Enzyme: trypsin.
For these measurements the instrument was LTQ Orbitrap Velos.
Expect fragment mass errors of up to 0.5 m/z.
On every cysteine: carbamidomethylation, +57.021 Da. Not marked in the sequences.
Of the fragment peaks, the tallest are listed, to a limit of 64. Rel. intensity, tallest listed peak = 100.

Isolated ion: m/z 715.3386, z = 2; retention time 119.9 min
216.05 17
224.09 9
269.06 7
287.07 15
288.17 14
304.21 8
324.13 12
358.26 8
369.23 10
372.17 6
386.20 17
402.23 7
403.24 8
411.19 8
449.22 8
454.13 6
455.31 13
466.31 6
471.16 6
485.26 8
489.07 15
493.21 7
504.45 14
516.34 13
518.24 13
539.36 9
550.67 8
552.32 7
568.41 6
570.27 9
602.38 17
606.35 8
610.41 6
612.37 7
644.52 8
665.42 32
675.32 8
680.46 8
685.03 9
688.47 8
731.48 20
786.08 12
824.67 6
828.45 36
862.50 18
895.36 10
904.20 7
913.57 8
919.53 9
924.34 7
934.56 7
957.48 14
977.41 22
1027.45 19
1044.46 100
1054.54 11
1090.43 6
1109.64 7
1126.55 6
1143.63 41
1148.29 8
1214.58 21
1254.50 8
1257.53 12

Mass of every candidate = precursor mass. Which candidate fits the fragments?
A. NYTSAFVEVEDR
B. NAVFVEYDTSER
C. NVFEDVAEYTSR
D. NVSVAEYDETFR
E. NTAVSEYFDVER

Selected: E, NTAVSEYFDVER.

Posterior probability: 99%
Fragment annotation:
216.05	b2
269.06	b3-H2O
287.07	b3
304.21	y2
358.26	a4
369.23	b4-NH3
386.20	b4
403.24	y3
455.31	b5-H2O
518.24	y4
602.38	b6
665.42	y5
828.45	y6
895.36	b8-NH3
957.48	y7
1027.45	b9
1044.46	y8
1109.64	b10-NH3
1143.63	y9
1214.58	y10